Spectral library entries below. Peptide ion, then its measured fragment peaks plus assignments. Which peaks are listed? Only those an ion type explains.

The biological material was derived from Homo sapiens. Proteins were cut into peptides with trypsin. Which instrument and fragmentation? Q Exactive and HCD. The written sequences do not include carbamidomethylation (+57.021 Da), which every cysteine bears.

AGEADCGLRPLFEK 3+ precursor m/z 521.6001
120.082 785 imm F
129.068 678 b2
129.103 999 y1-H2O
130.087 466 y1-NH3
133.043 129 imm C(cam)
147.115 952 y1
258.104 147 b3
258.152 209 y2-H2O
276.158 221 y2
423.225 176 y3
480.289 183 y8++
560.307 568 y9++
617.830 355 y10++
633.366 230 y5
653.345 795 y11++
708.855 174 y12-H2O++
717.853 270 y12++
746.378 602 y13++
789.462 152 y6
Estimated probability: 99%

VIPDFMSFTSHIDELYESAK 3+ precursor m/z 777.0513
185.095 263 internal PD-CO
185.167 999 a2
201.126 68 y2-NH3
213.090 737 internal PD
213.161 343 b2
218.155 97 y2
235.109 81 internal SF
305.185 298 y3
360.158 472 internal PDF
434.230 157 y4
491.200 77 internal PDFM
597.292 185 y5
602.804 68 y10++
646.324 121 y11++
696.840 92 y12++
706.326 285 y18+++
706.660 436 y18+++ isotope
710.379 103 y6
770.386 130 y13++
813.894 472 y14++
839.425 160 y7
879.422 225 y15++
879.924 265 y15++ isotope
952.946 449 y16++
954.431 487 y8
1010.455 412 y17++
1049.998 70 y18-H2O++
1050.464 166 y18-NH3++
1058.976 553 y18++
1067.532 342 y9
1539.730 110 y13
1626.732 177 y14
Estimated probability: 99%

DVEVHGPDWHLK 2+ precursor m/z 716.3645
102.056 315 imm E
110.073 919 imm H
129.104 811 y1-H2O
130.088 365 y1-NH3
147.115 999 y1
187.111 279 a2
215.103 441 b2
260.199 347 y2
344.151 629 b3
495.259 323 y8++
580.289 244 b5
583.343 263 y4
698.372 277 y5
707.366 322 precursor-H2O++
852.447 656 y7
989.504 443 y8
Estimated probability: 99%

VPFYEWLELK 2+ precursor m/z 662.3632
102.056 148 imm E
120.082 999 imm F
129.104 239 y1-H2O
130.087 89 y1-NH3
136.078 547 imm Y
147.113 119 y1
169.136 288 a2
197.131 192 b2
260.202 128 y2
612.819 133 y9++
688.406 171 y5
817.456 127 y6
980.515 318 y7
1127.580 293 y8
Estimated probability: 99%

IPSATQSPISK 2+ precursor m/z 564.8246
84.045 209 imm Q-NH3
84.082 265 imm K-NH3
86.097 999 imm L/I
101.072 122 imm Q
129.104 345 y1-H2O
130.088 108 y1-NH3
147.115 193 y1
183.152 174 a2
211.149 111 b2
234.149 105 y2
444.289 88 y4
499.269 77 y10-H2O++
508.275 608 y10++
531.320 69 y5
760.436 107 y7
831.464 116 y8
918.483 343 y9
1015.529 95 y10
Estimated probability: 99%